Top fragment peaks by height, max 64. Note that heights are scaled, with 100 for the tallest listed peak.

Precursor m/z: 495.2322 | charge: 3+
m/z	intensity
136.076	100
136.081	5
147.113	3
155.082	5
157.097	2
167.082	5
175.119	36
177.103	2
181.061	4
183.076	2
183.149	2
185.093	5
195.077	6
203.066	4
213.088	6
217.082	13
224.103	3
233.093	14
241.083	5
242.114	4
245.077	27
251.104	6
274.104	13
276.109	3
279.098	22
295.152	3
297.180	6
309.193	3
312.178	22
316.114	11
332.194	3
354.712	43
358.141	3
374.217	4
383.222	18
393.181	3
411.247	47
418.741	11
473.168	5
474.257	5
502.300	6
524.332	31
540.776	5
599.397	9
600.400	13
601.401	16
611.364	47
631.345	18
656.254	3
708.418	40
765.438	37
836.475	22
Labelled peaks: 175.119: y1 +R; 312.178: y2 +H; 411.247: y3 +V; 524.332: y4 +I; 611.364: y5 +S; 708.418: y6 +P; 354.712: y6++; 765.438: y7 +G; 383.222: y7++; 836.475: y8 +A; 418.741: y8++; 540.776: y10++ +DE; 241.083: b2 +[-17.0265]-QE; 295.152: y2-NH3; 297.180: y5-H2O++; 374.217: y7-H2O++; 474.257: y9-H2O++; 213.088: a2; 155.082: int GP; 157.097: int PS-CO; 167.082: int PS-H2O; 185.093: int PS; 217.082: int DE-CO; 224.103: int GPS-H2O; 242.114: int GPS; 245.077: int DE; 251.104: int YD-CO; 279.098: int YD; 316.114: int DEA; 136.076: imm. Y
Possible peptides:
#1 [-17.0265]-QEYDEAGPSIVHR [0.99]
Modifications: cyclisation to pyroglutamate on the N-terminus; Monoisotopic mass: 1482.6739 Da; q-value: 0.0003

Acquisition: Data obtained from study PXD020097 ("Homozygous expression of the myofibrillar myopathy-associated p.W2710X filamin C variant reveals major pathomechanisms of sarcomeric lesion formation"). Taxon: Mus musculus. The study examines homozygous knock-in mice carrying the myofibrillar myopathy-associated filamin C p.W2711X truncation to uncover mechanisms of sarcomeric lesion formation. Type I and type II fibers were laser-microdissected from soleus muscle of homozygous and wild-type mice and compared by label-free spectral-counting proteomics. Recorded for this sample: material: soleus muscle fiber sarcoplasm, laser-microdissected; extract: tryptic digest. The protease here was trypsin. Data were collected on Q Exactive.